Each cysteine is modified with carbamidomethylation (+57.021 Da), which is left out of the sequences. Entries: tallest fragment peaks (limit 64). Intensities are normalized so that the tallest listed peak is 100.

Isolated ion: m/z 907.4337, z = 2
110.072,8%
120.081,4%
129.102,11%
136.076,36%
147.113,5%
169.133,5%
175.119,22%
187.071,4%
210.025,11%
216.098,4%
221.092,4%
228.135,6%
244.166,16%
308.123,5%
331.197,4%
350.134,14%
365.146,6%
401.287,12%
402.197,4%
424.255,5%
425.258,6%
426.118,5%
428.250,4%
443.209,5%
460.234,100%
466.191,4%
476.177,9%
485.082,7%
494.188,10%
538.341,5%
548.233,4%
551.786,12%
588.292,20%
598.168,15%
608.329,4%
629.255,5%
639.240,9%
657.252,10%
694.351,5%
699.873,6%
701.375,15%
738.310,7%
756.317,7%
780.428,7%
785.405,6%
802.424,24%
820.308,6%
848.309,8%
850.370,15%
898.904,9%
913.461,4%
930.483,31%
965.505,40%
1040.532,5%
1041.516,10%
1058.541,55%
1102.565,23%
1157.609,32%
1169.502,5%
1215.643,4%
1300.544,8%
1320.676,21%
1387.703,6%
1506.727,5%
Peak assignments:
175.119 y1 +R
460.234 y4 +PGM
588.292 y5 +Q
701.375 y6 +L
802.424 y7 +T
930.483 y8 +Q
1058.541 y9 +Q
1157.609 y10 +V
1320.676 y11 +Y
1506.727 y13 +GE
308.123 b3 +SGY
365.146 b4 +G
494.188 b5 +E
657.252 b6 +Y
756.317 b7 +V
443.209 y4-NH3
785.405 y7-NH3
913.461 y8-NH3
1040.532 y9-H2O
1041.516 y9-NH3
476.177 b5-H2O
639.240 b6-H2O
738.310 b7-H2O
466.191 a5
629.255 a6
187.071 internal GE
221.092 internal GY
228.135 internal VQ
350.134 internal YGE
136.076 imm(Y)
Shortlist:
#1 SGYGEYVQQTLQPGMR	99%
PTMs: none; Elemental formula: C78H120N22O26S; Calculated monoisotopic mass: 1812.8465 Da; Precursor mass error: +3.5 ppm; Explained intensity: 63%; Cleavages seen: 11 of 15; Protein match: Cullin-9 (CUL9, Q8IWT3); Observed mass: 1812.853 Da

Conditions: Source species: Homo sapiens. Sample conditions: material: kidney tissue; method: LC-MS/MS, Q Exactive HF. Proteins were digested with trypsin. MS/MS fragmentation: HCD.